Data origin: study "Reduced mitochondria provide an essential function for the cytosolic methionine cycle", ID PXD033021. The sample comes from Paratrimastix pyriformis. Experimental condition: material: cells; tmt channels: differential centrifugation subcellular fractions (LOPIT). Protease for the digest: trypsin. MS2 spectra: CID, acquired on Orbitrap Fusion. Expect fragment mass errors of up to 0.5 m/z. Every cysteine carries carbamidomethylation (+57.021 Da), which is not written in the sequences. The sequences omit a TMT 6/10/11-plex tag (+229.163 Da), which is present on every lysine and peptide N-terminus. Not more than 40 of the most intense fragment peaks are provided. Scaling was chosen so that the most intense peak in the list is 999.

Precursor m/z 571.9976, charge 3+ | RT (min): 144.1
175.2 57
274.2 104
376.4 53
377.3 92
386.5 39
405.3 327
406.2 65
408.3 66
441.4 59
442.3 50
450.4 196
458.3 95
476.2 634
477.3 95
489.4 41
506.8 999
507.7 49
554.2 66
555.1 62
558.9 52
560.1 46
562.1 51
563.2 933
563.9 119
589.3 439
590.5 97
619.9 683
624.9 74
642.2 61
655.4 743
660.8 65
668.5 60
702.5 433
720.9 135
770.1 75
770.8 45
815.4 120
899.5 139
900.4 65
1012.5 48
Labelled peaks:
| m/z | ion |
|---|---|
| 175.2 | y1 |
| 274.2 | y2 |
| 405.3 | y3 |
| 476.2 | y4 |
| 589.3 | y5 |
| 702.5 | y6 |
| 815.4 | y7 |
| 408.3 | y7++ |
| 458.3 | b2 |
| 642.2 | b4 |
| 899.5 | b6 |
| 450.4 | b6++ |
| 1012.5 | b7 |
| 506.8 | b7++ |
| 563.2 | b8++ |
| 619.9 | b9++ |
| 655.4 | b10++ |
| 720.9 | b11++ |
| 554.2 | b8-H2O++ |
| 406.2 | y3 isotope |
| 477.3 | y4 isotope |
| 590.5 | y5 isotope |
| 900.4 | b6 isotope |
Candidates:
  DIPSEQLLLAMVR (very strong, 99%)
PTMs: only the fixed ones
Molecular formula: C73[13C]4H133N18[15N]O22S
Mass error: +0.7 ppm
Explained intensity: 86%
Bond coverage: 9 of 12
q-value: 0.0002
Source protein: CYRIA/CYRIB Rac1 binding domain-containing protein (PAPYR_10891, A0ABQ8UC67)
Protein positions: 142-154
Taxon: Paratrimastix pyriformis
Precursor neutral mass: 1712.971 Da
Order not fixed by the main ion series: D1-I2, P3-S4, E5-Q6